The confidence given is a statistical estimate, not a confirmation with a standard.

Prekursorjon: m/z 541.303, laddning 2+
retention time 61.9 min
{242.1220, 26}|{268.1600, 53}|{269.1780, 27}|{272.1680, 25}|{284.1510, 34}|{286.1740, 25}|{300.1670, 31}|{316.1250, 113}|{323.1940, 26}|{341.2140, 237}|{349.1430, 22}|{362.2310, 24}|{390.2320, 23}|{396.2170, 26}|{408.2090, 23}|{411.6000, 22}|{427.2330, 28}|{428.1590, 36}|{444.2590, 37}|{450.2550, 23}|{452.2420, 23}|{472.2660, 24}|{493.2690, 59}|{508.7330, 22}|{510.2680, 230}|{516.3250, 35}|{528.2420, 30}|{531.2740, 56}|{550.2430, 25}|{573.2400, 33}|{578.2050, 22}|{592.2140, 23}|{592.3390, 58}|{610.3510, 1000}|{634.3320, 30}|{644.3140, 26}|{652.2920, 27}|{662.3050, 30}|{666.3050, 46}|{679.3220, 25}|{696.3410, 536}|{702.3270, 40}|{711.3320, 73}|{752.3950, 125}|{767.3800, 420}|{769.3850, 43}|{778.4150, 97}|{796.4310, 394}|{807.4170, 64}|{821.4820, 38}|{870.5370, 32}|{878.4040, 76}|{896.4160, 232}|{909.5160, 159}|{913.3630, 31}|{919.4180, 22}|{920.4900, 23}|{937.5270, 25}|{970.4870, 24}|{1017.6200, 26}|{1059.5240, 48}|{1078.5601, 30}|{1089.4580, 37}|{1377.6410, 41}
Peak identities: y3 341.2140 | y6 610.3510 | y7 796.4310 | y8 909.5160 | b3 286.1740 | y6-H2O 592.3390 | y7-H2O 778.4150 | b3-H2O 268.1600
ID: ATLWPATPPK
Est. probability: 90%
Modified residues: none | Formula: C52H80N12O13 | Backbone bonds with an ion: 4 of 9 | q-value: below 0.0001 | Precursor neutral mass: 1080.591 Da | Residues the ladder does not order: A1-T2, P5-T7, P8-K10

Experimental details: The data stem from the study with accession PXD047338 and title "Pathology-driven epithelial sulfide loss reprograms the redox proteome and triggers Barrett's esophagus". Organism of origin: Homo sapiens. Conditions of this sample: material: esophageal biopsy. The proteins underwent trypsin digestion. These spectra were measured on timsTOF Pro 2.